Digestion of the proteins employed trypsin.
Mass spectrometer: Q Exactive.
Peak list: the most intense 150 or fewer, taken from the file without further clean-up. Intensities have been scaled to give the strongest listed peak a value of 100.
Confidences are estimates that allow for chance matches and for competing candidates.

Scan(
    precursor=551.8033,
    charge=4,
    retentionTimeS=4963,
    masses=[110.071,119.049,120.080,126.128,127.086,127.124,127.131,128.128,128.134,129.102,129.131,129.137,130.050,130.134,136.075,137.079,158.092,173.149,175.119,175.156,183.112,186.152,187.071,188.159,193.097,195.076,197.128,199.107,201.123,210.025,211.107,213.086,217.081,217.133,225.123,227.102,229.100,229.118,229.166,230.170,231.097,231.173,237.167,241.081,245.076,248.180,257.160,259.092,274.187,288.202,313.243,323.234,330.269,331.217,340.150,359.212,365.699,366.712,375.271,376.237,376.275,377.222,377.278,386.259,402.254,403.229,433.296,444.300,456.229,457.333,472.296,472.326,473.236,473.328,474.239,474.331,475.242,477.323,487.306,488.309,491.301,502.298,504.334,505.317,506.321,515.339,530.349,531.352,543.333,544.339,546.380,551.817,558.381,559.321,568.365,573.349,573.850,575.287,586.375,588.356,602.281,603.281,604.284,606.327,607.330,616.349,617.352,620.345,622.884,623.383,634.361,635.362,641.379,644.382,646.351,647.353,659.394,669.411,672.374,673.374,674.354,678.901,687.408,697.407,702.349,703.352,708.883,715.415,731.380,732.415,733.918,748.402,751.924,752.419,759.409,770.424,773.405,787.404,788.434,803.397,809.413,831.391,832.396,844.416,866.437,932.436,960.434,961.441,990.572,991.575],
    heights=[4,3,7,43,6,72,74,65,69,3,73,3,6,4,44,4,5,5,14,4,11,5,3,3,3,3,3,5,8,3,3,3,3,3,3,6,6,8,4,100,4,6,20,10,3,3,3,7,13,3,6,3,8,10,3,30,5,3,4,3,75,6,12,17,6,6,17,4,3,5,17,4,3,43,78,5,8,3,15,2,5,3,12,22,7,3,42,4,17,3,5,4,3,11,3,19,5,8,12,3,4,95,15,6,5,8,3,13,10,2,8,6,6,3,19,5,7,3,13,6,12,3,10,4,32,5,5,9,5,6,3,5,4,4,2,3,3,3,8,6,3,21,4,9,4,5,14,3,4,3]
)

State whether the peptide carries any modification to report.
Modified: yes (a TMT 6/10/11-plex tag on the N-terminus, deamidation on N2, a TMT 6/10/11-plex tag on K8 and a TMT 6/10/11-plex tag on K13).

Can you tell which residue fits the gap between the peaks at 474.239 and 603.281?
The observed gap, 129.042, agrees with the residue mass of glutamate (E), 129.043.

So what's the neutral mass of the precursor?
Neutral mass = 4 × (m/z − 1.00728) = 2203.184 Da.

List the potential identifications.
(+229.16)-EN(+0.98)EVEEVK(+229.16)EEGPK(+229.16) (99%)

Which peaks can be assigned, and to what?
376.28: y1 | 473.33: y2 | 237.17: y2(2+) | 530.35: y3 | 659.39: y4 | 788.43: y5 | 573.35: y6(2+) | 622.88: y7(2+) | 687.41: y8(2+) | 751.92: y9(2+) | 359.21: b1 | 474.24: b2 | 603.28: b3 | 702.35: b4 | 831.39: b5 | 960.43: b6 | 708.88: b8(2+) | 773.41: b9(2+) | 866.44: b11(2+) | 641.38: y4-H2O | 770.42: y5-H2O | 456.23: b2-H2O | 331.22: a1 | 575.29: a3 | 674.35: a4 | 803.40: a5 | 932.44: a6 | 187.07: int. EG | 201.12: int. EV-CO | 211.11: int. EV-H2O | 217.08: int. N(+0.98)E-CO | 229.12: int. EV | 231.10: int. EE-CO | 241.08: int. EE-H2O | 245.08: int. N(+0.98)E | 259.09: int. EE | 457.33: int. VK(+229.16) | 487.31: int. K(+229.16)E | 568.37: int. EVK(+229.16)-H2O | 586.38: int. EVK(+229.16) | 616.35: int. K(+229.16)EE | 673.37: int. K(+229.16)EEG | 715.42: int. EEVK(+229.16) | 230.17: whole tag | 126.13: reporter ion | 127.12: reporter ion | 127.13: reporter ion | 128.13: reporter ion | 128.13: reporter ion | 129.13: reporter ion | 129.14: reporter ion | 130.13: reporter ion | 231.17: whole tag+i | 377.28: y1+i | 474.33: y2+i | 475.24: b2+i | 488.31: int. K(+229.16)E+i | 531.35: y3+i | 573.85: y6(2+)+i | 604.28: b3+i | 617.35: int. K(+229.16)EE+i | 623.38: y7(2+)+i | 703.35: b4+i | 832.40: b5+i | 961.44: b6+i

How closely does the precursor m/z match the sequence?
Referenced to the computed m/z of 551.8030, the error is +0.6 ppm.

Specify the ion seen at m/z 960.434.
The signal at m/z 960.434 is annotated b6: the first 6 residues (ENEVEE), charge 1+.

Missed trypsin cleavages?
Yes: after K8 (1 in all).

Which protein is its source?
SERPINE1 mRNA-binding protein 1 (SERBP1, Q8NC51), residues 274 to 286.